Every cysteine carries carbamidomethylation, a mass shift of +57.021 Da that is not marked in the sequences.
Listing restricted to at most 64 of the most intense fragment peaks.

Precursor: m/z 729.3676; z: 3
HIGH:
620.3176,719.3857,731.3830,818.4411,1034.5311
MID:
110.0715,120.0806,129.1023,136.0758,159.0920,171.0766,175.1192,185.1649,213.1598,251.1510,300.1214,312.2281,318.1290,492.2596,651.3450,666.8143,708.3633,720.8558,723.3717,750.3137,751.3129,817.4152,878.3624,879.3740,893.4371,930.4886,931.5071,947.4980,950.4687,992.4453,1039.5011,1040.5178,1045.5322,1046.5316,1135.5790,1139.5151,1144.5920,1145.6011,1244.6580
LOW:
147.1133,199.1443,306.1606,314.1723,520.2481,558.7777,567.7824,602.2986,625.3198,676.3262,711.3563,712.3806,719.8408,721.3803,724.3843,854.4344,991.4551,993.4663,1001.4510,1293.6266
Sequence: LHTADIGGQGTTSEVVQSVMR (high)
Mods: none
Molecular formula: C90H152N28O33S
Share of listed intensity explained: 38%
Cleavages seen: 14 of 20
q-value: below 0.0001
Matched peaks:
m/z 110.0715: H immonium
m/z 175.1192: y1
m/z 199.1443: int VV
m/z 251.1510: b2
m/z 300.1214: int TSE-H2O
m/z 306.1606: y2
m/z 318.1290: int TSE
m/z 492.2596: y4
m/z 520.2481: b5-H2O
m/z 567.7824: b12-H2O++
m/z 620.3176: y5
m/z 651.3450: b6
m/z 708.3633: b7
m/z 711.3563: y13++
m/z 719.3857: y6
m/z 723.3717: parent-H2O+++
m/z 893.4371: b9
m/z 947.4980: y8
m/z 950.4687: b10
m/z 1034.5311: y9
m/z 1135.5790: y10
Likely interfering peptide: LVVVDISPAQSTAR/2 at m/z 728.41, with b2 213.1598, b3 312.2281, y8 817.4152, y10 1045.5322, y11 1144.5920

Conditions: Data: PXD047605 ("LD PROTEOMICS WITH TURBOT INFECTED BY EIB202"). Organism(s): Scophthalmus maximus. Conditions of this sample: material: liver lipid droplets; time: 48 hours post-injection; treatment: PBS injection (control). Peptides were produced with trypsin as the protease. Spectra from Q Exactive HF, fragmentation method HCD.